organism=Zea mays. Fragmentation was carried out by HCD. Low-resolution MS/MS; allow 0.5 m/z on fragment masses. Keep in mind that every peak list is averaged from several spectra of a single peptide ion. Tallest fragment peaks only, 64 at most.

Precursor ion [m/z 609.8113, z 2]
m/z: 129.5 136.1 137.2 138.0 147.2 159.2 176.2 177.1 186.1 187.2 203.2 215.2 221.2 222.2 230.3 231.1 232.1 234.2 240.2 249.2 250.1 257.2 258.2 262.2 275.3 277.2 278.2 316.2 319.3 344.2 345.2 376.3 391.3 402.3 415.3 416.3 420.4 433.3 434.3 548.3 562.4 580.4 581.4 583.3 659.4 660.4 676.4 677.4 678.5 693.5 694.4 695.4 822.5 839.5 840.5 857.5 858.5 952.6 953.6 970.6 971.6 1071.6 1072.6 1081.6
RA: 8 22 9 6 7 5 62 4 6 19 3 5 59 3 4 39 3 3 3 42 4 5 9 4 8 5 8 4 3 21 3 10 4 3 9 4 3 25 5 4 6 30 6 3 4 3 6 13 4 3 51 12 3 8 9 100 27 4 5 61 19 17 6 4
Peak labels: y1 +K 147.2, y2 +Q 275.3, y3 +T 376.3, y4 +G 433.3, y5 +F 580.4, y6 +N 694.4, y7 +Y 857.5, y8 +I 970.6, y9 +T 1071.6, b2 +FT 249.2, b9 1072.6, y2-H2O 257.2, y2-NH3 258.2, y4-H2O 415.3, y5-H2O 562.4, y6-H2O 676.4, y6-NH3 677.4, y7-H2O 839.5, y7-NH3 840.5, y8-H2O 952.6, y8-NH3 953.6, b2-H2O 231.1, b3-H2O 344.2, a2 221.2, immonium Y 136.1, y4 M+1 434.3, y5 M+1 581.4, y6-NH3 M+1 678.5, y6 M+1 695.4, y7 M+1 858.5, y8 M+1 971.6
Best hit: FTIYNFGTQK [99%]
Chemical formula: C58H83N13O16
Bond coverage: 9 of 9
Stretches of unproven order: none